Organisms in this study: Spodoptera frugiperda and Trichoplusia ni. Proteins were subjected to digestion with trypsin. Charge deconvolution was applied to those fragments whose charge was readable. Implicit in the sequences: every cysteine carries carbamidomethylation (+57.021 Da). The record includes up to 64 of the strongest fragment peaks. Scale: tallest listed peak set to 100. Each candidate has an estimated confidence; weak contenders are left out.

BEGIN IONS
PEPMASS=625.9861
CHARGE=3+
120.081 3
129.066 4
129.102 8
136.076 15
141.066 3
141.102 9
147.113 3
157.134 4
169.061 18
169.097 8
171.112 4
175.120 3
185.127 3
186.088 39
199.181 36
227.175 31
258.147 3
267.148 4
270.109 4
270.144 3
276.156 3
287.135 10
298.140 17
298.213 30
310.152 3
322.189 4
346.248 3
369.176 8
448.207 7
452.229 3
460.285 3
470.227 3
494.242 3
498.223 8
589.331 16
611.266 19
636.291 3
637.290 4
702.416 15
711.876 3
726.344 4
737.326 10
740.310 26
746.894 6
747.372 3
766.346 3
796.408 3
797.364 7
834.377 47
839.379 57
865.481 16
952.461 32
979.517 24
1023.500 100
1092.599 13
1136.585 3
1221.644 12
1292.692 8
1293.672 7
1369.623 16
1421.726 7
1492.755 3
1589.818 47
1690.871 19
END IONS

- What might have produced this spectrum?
  GQTPAEAELNYLENAKK
Estimated probability: 0.99

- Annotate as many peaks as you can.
  y1-H2O = 129.102, immonium Y = 136.076, y1 = 147.113, b2-NH3 = 169.061, b2 = 186.088, b3-NH3 = 270.109, int TPA = 270.144, b3 = 287.135, int PAE = 298.140, y3 = 346.248, int PAEA = 369.176, y4 = 460.285, int PAEAE = 498.223, y5 = 589.331, b7-H2O = 637.290, y6 = 702.416, y13++ = 746.894, b8-H2O = 766.346, y7 = 865.481, y8 = 979.517, y9 = 1092.599, y10 = 1221.644, y11 = 1292.692, y12 = 1421.726, y13 = 1492.755, y14 = 1589.818, y15 = 1690.871

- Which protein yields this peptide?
  Protein 4.1 homolog isoform X1 (LOC118277426, A0A9R0DGM8, Spodoptera frugiperda), residues 196 to 212; it is shared, with other genes numbering 2.

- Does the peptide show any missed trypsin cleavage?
  Cleavage did not occur after K16; the total is 1.